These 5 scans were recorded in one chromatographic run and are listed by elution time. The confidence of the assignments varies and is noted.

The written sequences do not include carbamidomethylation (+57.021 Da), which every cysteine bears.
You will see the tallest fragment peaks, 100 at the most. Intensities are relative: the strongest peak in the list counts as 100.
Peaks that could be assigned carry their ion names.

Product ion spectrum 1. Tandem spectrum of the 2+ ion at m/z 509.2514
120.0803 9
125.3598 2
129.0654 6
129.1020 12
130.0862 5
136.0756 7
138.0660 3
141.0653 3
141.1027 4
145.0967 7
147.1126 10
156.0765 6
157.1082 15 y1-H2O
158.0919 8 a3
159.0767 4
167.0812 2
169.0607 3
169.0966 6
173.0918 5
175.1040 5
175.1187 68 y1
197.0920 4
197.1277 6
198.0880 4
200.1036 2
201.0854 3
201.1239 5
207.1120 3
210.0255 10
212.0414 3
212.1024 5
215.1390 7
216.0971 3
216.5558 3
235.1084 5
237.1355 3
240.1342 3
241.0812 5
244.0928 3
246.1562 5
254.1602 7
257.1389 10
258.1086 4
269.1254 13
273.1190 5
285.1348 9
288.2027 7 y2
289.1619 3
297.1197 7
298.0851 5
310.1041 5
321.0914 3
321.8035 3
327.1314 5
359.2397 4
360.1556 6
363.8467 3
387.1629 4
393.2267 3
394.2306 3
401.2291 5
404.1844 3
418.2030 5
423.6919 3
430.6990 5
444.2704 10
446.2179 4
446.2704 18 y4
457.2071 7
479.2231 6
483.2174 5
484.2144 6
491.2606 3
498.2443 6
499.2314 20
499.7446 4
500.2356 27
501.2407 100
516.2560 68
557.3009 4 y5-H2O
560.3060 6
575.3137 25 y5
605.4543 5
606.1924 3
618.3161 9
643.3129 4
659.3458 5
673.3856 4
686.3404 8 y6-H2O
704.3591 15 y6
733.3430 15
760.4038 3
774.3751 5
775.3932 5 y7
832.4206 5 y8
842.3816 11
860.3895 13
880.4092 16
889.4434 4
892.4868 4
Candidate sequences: {"GGAGAEEASLR": "probable"}
Further peaks fit a co-eluting peptide: RPFDPNDR, charge 2, m/z 508.75; its peaks: 254.1602 b2; 401.2291 b3; 501.2407 y4; 516.2560 b4; 842.3816 b7; 860.3895 y7

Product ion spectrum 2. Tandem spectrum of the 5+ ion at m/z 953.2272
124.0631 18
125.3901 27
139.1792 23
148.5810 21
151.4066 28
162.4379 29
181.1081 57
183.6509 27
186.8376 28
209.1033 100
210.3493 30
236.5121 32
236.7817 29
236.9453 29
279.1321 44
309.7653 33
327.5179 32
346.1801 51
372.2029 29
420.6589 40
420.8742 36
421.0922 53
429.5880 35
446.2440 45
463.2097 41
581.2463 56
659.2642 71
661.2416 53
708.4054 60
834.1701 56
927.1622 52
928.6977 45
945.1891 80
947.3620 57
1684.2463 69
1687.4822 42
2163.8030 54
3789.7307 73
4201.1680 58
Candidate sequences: unidentified

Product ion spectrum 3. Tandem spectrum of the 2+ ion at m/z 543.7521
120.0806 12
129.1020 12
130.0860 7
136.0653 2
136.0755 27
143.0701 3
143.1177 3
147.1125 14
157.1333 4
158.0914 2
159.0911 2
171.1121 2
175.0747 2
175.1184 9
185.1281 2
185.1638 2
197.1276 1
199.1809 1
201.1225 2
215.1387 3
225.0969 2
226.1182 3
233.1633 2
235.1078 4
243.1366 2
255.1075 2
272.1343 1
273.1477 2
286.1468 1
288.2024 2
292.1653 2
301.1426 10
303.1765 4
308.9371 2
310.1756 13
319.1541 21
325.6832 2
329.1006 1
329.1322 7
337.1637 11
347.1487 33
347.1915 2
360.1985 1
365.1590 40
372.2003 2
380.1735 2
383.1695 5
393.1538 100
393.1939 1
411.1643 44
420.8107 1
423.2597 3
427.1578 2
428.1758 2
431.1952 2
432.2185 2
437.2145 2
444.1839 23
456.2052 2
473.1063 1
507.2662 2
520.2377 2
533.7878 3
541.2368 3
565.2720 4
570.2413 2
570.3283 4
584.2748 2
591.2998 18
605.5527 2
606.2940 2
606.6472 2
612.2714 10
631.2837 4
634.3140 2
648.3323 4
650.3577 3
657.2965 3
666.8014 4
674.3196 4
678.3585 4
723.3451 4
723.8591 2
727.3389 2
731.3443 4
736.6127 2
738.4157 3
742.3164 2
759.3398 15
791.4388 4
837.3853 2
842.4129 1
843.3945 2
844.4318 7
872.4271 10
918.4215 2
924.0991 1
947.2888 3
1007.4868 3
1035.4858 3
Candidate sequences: unidentified

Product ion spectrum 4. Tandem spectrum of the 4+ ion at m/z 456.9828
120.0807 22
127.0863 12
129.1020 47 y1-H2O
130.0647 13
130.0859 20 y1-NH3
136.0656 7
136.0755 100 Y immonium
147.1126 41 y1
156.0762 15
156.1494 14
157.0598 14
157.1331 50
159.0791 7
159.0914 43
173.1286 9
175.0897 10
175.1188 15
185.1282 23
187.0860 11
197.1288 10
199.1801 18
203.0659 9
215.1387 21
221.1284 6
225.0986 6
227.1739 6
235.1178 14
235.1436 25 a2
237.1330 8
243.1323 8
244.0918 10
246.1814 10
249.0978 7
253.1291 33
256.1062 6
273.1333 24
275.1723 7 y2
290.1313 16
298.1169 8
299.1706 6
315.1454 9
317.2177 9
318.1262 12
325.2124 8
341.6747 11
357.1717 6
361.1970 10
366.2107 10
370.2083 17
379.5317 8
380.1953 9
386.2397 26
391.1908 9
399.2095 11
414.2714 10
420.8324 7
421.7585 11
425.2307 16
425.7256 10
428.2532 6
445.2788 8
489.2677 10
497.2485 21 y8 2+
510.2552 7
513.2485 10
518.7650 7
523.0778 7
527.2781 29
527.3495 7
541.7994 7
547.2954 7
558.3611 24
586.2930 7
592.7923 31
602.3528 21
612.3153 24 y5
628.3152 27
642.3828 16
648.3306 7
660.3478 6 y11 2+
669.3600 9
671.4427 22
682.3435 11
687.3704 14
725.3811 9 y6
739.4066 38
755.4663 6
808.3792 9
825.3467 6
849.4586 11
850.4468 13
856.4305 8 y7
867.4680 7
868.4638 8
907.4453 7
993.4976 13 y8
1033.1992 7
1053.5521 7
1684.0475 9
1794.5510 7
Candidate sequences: {"VYNENLVHMIEHAQK": "probable"}

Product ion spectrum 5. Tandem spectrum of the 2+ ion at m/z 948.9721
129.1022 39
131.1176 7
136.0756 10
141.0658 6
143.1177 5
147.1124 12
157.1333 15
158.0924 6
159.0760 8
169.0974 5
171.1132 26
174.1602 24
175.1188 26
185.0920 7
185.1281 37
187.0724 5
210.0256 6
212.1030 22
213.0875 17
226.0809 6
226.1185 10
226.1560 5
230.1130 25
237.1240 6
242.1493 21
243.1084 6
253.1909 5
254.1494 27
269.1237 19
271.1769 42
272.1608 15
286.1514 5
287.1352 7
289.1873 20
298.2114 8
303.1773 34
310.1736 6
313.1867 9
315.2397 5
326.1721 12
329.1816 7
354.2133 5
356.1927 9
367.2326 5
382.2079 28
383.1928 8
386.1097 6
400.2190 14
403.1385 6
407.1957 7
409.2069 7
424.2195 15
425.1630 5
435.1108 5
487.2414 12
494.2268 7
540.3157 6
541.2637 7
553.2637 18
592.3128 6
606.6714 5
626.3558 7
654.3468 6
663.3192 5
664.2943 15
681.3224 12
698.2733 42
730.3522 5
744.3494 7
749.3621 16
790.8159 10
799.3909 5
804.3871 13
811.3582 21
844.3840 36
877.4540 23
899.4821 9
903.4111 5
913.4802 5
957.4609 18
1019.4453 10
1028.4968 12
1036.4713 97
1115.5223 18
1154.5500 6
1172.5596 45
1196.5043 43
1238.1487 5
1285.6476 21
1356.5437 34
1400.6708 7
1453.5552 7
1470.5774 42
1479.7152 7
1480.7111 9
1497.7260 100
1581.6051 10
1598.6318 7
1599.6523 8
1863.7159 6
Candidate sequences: unidentified

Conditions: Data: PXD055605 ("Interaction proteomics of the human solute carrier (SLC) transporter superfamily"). The sample originates from Homo sapiens. Sample conditions: strain: HEK 293 Jump In T-REx; material: cells; genotype: overexpression of strep-HA-tagged SLC15A3; treatment: doxycycline induction; dose: 1 µg/mL doxycycline; time: 24 h induction; medium: high-glucose DMEM with 10% FBS; extract: StrepTactin affinity purification. The proteins were cleaved with trypsin. Spectra from Q Exactive, fragmentation method HCD.